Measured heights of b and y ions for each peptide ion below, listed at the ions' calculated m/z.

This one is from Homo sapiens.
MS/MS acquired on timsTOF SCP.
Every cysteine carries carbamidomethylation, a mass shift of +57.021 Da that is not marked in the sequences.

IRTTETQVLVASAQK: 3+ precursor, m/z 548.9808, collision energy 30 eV
346.2085 36 y3
433.2405 43 y4
472.2822 33 y9++
472.2878 13 b4
504.2776 75 y5
601.3304 30 b5
603.3461 42 y6
702.3781 18 b6
716.4301 60 y7
815.4985 33 y8
830.4366 100 b7
929.5051 24 b8

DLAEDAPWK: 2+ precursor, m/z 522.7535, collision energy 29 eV
300.1554 37 b3
333.1921 35 y2
429.1980 30 b4
430.2449 100 y3
501.2820 46 y4
544.2249 34 b5
615.2620 34 b6
616.3090 48 y5
745.3515 42 y6
816.3887 89 y7

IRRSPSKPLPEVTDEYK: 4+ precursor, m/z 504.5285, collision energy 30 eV
310.1761 45 y2
413.2563 8 b7++
439.2187 74 y3
461.7827 51 b8++
490.7322 85 y8++
518.3247 85 b9++
554.2457 86 y4
631.3724 100 b11++
655.2933 61 y5
680.9066 91 b12++
754.3618 48 y6
825.5054 57 b7
883.4044 44 y7
980.4571 56 y8

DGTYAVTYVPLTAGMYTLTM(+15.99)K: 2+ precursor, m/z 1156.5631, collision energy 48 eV
395.1959 100 y3
508.2038 45 b5
607.2722 93 b6
609.3276 66 y5
708.3199 65 b7
871.3832 41 b8
960.4529 51 y8
970.4517 34 b9

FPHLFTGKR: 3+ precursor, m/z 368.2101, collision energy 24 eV
360.2354 63 y3
382.1874 26 b3
429.7509 100 y7++
461.2831 19 y4
495.2714 67 b4
608.3515 81 y5
721.4355 70 y6
858.4944 60 y7

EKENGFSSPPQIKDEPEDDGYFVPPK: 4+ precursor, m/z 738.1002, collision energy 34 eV
244.1656 30 y2
341.2183 100 y3
375.7129 34 y6++
387.1874 32 b3
440.2867 10 y4
501.2303 51 b4
558.2518 29 b5
587.3552 11 y5
632.2982 40 y11++
750.4185 22 y6
807.4399 27 y7
818.3805 24 y14++
874.9225 29 y15++
922.4669 20 y8
987.4782 19 y17++
1036.0045 13 y18++
1037.4939 16 y9

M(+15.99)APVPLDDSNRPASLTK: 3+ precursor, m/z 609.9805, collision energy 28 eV
316.1326 52 b3
361.2445 53 y3
415.2010 91 b4
487.2749 100 y9++
544.7884 82 y10++
625.3378 46 b6
655.3139 49 b12++
707.3702 86 y13++
756.9045 82 y14++
772.4676 56 y7
805.4308 87 y15++
840.9494 67 y16++

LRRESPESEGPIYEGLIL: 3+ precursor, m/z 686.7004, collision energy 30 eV
571.2834 58 b10++
619.8098 30 b11++
676.3519 34 b12++
707.3974 19 y6
757.8835 58 b13++
850.9156 100 b15++
894.9543 56 y16++
907.4576 100 b16++
963.9996 43 b17++

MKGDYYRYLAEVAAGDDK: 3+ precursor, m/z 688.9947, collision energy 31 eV
260.1427 47 b2
434.1881 39 y4
505.2253 53 y5
804.3734 52 y8
817.3965 100 y14++
903.4207 71 y16++
967.4681 66 y17++

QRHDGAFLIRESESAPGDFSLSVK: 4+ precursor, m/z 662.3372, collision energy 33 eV
422.2259 34 b3
475.2531 76 y9++
533.3293 52 y5
537.2528 40 b4
594.2743 40 b5
662.3250 100 y13++
662.3495 86 b11++
665.3114 43 b6
680.3978 26 y6
770.3868 47 b13++
804.8969 38 y15++
813.9028 61 b14++
849.4213 26 b15++
852.4462 5 y8
861.4388 35 y16++
949.4989 28 y9
1107.5681 11 y11

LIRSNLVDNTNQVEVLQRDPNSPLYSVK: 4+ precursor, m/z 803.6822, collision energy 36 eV
456.2691 26 b8++
470.3085 25 b4
496.2766 100 y4
513.2905 46 b9++
563.8144 62 b10++
584.3514 66 b5
620.8359 92 b11++
638.3382 55 y11++
684.8651 48 b12++
697.4355 57 b6
706.4134 21 y6
734.3994 68 b13++
758.9095 63 y13++
793.4454 27 y7
796.5040 31 b7
798.9207 37 b14++
808.4437 39 y14++
872.9650 71 y15++
911.5309 37 b8
922.4993 70 y16++
1004.5411 47 y9
1025.5739 19 b9
1043.5500 61 y18++
1119.5681 36 y10
1126.6215 39 b10
1151.0953 44 y20++
1208.6088 29 y21++
1210.1381 35 b21++
1253.6541 39 b22++

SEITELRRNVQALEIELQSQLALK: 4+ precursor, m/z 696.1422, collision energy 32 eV
330.2080 59 y6++
331.2340 66 y3
394.2372 59 y7++
444.3181 33 y4
450.7793 50 y8++
572.3766 31 y5
659.4086 89 y6
699.3784 80 b12++
755.9205 69 b13++
787.4672 61 y7
820.4418 100 b14++
876.9838 75 b15++
900.5513 42 y8
941.5051 89 b16++
998.0471 65 b17++
1062.0764 44 b18++
1261.6823 35 b22++